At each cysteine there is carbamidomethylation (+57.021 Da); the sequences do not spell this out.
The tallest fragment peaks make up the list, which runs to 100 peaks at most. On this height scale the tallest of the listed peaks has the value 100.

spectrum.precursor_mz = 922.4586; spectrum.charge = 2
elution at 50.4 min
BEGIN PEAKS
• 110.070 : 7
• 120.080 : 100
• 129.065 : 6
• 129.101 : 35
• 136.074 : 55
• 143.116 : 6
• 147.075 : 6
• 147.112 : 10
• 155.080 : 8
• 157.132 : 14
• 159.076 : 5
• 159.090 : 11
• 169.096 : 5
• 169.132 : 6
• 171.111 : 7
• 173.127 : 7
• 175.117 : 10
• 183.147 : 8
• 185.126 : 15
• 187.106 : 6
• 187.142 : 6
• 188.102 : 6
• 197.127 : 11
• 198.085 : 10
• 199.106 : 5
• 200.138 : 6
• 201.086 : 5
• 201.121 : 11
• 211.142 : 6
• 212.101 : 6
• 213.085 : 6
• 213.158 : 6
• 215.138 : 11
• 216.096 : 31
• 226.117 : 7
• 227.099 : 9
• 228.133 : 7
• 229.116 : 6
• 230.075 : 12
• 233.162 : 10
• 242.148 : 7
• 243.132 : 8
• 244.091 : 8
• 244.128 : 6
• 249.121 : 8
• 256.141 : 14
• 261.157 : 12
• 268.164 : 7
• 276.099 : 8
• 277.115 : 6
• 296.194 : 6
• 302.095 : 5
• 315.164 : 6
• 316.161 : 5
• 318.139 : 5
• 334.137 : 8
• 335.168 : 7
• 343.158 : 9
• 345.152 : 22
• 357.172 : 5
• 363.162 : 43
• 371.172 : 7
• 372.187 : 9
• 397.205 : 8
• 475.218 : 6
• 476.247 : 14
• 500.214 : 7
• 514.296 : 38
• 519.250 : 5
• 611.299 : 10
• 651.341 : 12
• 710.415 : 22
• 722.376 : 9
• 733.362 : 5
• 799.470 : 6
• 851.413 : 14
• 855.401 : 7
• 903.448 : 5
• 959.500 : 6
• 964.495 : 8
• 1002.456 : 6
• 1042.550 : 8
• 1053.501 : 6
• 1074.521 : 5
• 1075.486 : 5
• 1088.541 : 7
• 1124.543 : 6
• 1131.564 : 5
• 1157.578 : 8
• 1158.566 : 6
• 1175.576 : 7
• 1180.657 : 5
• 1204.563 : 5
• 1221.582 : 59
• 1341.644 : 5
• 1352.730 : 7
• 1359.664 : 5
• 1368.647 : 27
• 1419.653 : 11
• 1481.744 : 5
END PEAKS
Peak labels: 147.112 y1, 651.341 y6, 722.376 y7, 851.413 y8, 964.495 y9, 1124.543 y10, 1221.582 y11, 611.299 y11++, 1368.647 y12, 1481.744 y13, 216.096 b2, 363.162 b3, 476.247 b4, 129.101 y1-H2O, 1204.563 y11-NH3, 198.085 b2-H2O, 345.152 b3-H2O, 188.102 a2, 335.168 a3, 129.065 int(AG), 143.116 int(IG-CO), 171.111 int(IG), 200.138 int(NI-CO), 201.086 int(EA), 215.138 int(IE-CO), 228.133 int(NI), 233.162 int(FI-CO), 243.132 int(IE), 249.121 int(TF), 261.157 int(FI), 371.172 int(PCI), 500.214 int(PCIE), 120.080 F immonium, 136.074 Y immonium
Hits:
* NTFIFPCIEAGNIGYK (prob. 0.99)
PTMs: only the fixed ones; Chemical formula: C85H126N20O24S; Calculated mass: 1842.8975 Da; Mass error: +2.8 ppm; Cleavages seen: 10 of 15; Precursor neutral mass: 1842.903 Da; Peptide ends: one end was not made by the enzyme

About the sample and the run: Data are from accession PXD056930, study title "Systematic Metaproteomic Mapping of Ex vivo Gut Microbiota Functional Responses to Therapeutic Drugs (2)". Experimental condition: organism: human gut metagenome; material: feces (ex vivo cultured gut microbiota). Digestion: trypsin. Spectra from Orbitrap Exploris 480, fragmentation method HCD.